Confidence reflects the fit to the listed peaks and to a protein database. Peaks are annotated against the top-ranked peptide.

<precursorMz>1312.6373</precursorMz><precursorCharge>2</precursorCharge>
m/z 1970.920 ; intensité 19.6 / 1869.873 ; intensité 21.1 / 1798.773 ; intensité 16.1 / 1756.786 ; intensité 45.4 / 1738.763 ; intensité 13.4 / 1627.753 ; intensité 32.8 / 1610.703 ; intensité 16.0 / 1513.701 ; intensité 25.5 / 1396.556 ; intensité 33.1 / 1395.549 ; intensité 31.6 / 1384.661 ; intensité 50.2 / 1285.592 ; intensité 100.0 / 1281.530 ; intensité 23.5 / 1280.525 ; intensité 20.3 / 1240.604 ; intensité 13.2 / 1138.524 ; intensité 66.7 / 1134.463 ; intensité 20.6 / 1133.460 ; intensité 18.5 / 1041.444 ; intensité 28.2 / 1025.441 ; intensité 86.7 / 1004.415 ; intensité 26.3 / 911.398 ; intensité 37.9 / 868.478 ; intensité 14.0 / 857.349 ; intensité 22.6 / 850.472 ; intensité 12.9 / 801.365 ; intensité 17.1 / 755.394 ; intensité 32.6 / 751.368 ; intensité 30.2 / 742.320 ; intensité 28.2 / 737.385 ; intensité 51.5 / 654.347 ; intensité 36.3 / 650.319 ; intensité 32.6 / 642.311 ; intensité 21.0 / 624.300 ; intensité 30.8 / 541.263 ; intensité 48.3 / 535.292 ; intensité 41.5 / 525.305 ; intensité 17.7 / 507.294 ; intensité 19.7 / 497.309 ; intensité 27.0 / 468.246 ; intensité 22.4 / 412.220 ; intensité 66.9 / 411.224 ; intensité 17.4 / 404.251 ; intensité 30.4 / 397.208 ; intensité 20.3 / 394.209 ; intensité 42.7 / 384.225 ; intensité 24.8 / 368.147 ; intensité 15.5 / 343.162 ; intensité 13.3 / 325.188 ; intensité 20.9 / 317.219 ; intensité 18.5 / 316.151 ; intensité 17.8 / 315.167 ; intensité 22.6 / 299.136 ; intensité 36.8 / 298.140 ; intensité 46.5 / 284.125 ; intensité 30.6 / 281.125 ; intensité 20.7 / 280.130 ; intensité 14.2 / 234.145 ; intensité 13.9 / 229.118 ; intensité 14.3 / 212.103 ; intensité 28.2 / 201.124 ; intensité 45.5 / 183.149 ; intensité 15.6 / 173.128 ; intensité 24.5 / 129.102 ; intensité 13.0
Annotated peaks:
- 317.219: y3 +GLK
- 404.251: y4 +S
- 535.292: y5 +M
- 650.319: y6 +D
- 751.368: y7 +T
- 911.398: y8 +C(cam)
- 1025.441: y9 +N
- 1138.524: y10 +L
- 1285.592: y11 +F
- 1384.661: y12 +V
- 1513.701: y13 +E
- 1627.753: y14 +N
- 1756.786: y15 +E
- 1869.873: y16 +I
- 1970.920: y17 +T
- 325.188: b3 +LPN
- 412.220: b4 +S
- 525.305: b5 +L
- 654.347: b6 +E
- 755.394: b7 +T
- 868.478: b8 +I
- 1240.604: b11 +ENE
- 129.102: y1-H2O
- 394.209: b4-H2O
- 507.294: b5-H2O
- 737.385: b7-H2O
- 850.472: b8-H2O
- 183.149: a2
- 384.225: a4
- 497.309: a5
- 173.128: int. SL-CO
- 201.124: int. SL
- 212.103: int. PN
- 281.125: int. PNS-H2O
- 299.136: int. PNS
- 315.167: int. NSL
- 343.162: int. NEV
- 541.263: int. PNSLE
- 642.311: int. PNSLET
Call: LPNSLETIENEVFLNC(cam)TDMSGLK
Confidence: confident, 99%
Modifications: carbamidomethylation on C16
Precursor error: +3.5 ppm
Explained intensity: 70%
From protein: Cell surface protein (PI172_0725, A0AAD1BHE9)
Protein positions: 335-357
Measured neutral mass: 2623.260 Da
Residues the ladder does not order: L1-N3, G21-K23
Probable second peptide in the scan: EVSLNPGESTTIDFEFDNC(cam)AYSK (2+), giving b2 229.118, y2 234.145, b3 316.151, y3 397.208, y4 468.246, y6 742.320, y7 857.349, y8 1004.415, y9 1133.460, y10 1280.525, y11 1395.549

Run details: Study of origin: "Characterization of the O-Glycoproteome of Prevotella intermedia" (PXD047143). Sampled organism(s): Prevotella intermedia ATCC 25611 = DSM 20706. Sample conditions: strain: ATCC 25611. Enzymatic digestion was performed using trypsin. The data come from Orbitrap Fusion Lumos.